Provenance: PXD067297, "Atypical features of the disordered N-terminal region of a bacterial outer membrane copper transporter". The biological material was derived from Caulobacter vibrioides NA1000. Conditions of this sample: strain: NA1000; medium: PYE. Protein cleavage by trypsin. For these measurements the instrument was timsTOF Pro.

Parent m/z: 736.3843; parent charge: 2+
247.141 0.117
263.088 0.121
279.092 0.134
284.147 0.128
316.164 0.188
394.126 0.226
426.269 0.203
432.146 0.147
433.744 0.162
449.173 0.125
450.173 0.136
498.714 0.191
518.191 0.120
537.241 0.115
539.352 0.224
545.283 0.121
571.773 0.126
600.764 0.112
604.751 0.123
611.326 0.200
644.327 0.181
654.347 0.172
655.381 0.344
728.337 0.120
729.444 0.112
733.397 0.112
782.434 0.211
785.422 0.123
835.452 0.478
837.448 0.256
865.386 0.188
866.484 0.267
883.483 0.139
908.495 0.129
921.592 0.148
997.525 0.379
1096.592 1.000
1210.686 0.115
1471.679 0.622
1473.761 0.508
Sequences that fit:
* IVGGVLDQTNVLDE: possible
* LVGGVLDQTNVLDE: possible
I/L variants: identical fragment masses.
Neutral mass: 1470.754 Da
Peak identities (best match): {"263.088": "y(2)", "426.269": "b(5)", "539.352": "b(6)", "782.434": "b(8)", "883.483": "b(9)", "997.525": "b(10)", "1096.592": "b(11)"}